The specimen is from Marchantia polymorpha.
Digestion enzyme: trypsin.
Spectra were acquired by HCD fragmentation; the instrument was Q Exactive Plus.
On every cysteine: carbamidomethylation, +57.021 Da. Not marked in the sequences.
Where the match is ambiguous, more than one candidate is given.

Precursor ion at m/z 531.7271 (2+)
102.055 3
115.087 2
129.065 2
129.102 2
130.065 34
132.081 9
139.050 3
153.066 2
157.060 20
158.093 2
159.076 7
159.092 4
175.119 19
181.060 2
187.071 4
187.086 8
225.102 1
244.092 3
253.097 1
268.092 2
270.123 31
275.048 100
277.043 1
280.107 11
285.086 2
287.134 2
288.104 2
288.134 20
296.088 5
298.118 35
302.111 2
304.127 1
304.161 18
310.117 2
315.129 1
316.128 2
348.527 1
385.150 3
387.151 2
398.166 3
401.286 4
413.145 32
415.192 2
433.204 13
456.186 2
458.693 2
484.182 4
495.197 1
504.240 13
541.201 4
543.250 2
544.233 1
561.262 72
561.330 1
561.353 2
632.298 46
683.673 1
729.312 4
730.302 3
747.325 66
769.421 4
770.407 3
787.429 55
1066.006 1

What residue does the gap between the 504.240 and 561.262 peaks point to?
Subtraction gives 57.022, which matches the residue mass of glycine (G) (57.021).

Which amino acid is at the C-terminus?
The residue is arginine (R).

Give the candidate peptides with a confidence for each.
  EWDAGAEER | secure

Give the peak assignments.
175.119 -> y1 | 304.161 -> y2 | 433.204 -> y3 | 504.240 -> y4 | 561.262 -> y5 | 632.298 -> y6 | 747.325 -> y7 | 316.128 -> b2 | 158.093 -> y1-NH3 | 287.134 -> y2-NH3 | 415.192 -> y3-H2O | 543.250 -> y5-H2O | 544.233 -> y5-NH3 | 729.312 -> y7-H2O | 730.302 -> y7-NH3 | 458.693 -> y8-NH3^2+ | 298.118 -> b2-H2O | 413.145 -> b3-H2O | 484.182 -> b4-H2O | 541.201 -> b5-H2O | 102.055 -> a1 | 288.134 -> a2 | 129.065 -> internal-AG | 159.076 -> internal-DA-CO | 187.071 -> internal-DA | 244.092 -> internal-DAG | 302.111 -> internal-WD | 315.129 -> internal-DAGA | 387.151 -> internal-GAEE | 159.092 -> imm. W

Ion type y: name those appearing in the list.
y1, y2, y3, y4, y5, y6 and y7.